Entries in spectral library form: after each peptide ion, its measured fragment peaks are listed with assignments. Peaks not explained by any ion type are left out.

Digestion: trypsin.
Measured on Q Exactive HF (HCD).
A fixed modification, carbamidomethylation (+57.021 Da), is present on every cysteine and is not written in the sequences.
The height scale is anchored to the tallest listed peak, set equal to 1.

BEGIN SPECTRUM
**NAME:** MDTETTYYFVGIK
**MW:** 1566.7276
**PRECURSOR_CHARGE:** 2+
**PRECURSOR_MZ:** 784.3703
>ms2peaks
104.054(0.65)(imm(M)) 120.081(0.20)(imm(F)) 129.102(0.14)(y(1)-18) 136.076(0.24)(imm(Y)) 147.113(0.57)(y(1)) 203.103(0.15)(internal TT)
213.086(0.17)(internal TE-18) 219.080(0.27)(a(2)) 231.097(0.45)(internal TE) 247.075(0.95)(b(2)) 317.219(0.53)(y(3)) 330.113(0.23)(b(3)-18)
348.123(0.55)(b(3)) 416.287(0.18)(y(4)) 459.161(0.15)(b(4)-18) 563.358(0.26)(y(5)) 726.416(0.70)(y(6)) 889.477(0.48)(y(7))
990.531(0.82)(y(8)) 1091.583(1.00)(y(9)) 1220.609(0.24)(y(10)) 1321.655(0.59)(y(11))
END SPECTRUM
ID confidence: high, 99%

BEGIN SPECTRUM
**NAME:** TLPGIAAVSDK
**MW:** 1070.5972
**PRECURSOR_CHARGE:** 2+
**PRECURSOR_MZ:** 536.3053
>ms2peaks
129.103(0.11)(y(1)-18) 147.113(0.11)(y(1)) 187.144(0.65)(a(2)) 215.139(0.18)(b(2)) 268.165(0.12)(internal LPG) 349.171(0.07)(y(3))
410.239(0.04)(internal PGIAA) 429.240(1.00)(y(9)^2+) 509.308(0.03)(internal PGIAAV) 519.274(0.09)(y(5)) 590.313(0.25)(y(6)) 703.402(0.08)(y(7))
760.417(0.26)(y(8)) 857.474(0.48)(y(9))
END SPECTRUM
ID confidence: high, 99%

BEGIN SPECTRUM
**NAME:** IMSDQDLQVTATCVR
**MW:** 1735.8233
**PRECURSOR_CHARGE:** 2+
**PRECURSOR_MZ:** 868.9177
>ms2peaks
175.119(0.08)(y(1)) 217.138(0.51)(a(2)) 245.131(0.34)(b(2)) 446.149(0.16)(internal SDQD) 535.269(0.10)(y(4)) 606.299(0.28)(y(5))
707.350(1.00)(y(6)) 806.418(0.60)(y(7)) 934.470(0.63)(y(8)) 1047.564(0.32)(y(9)) 1162.582(0.15)(y(10)) 1492.698(0.39)(y(13))
END SPECTRUM
ID confidence: high, 99%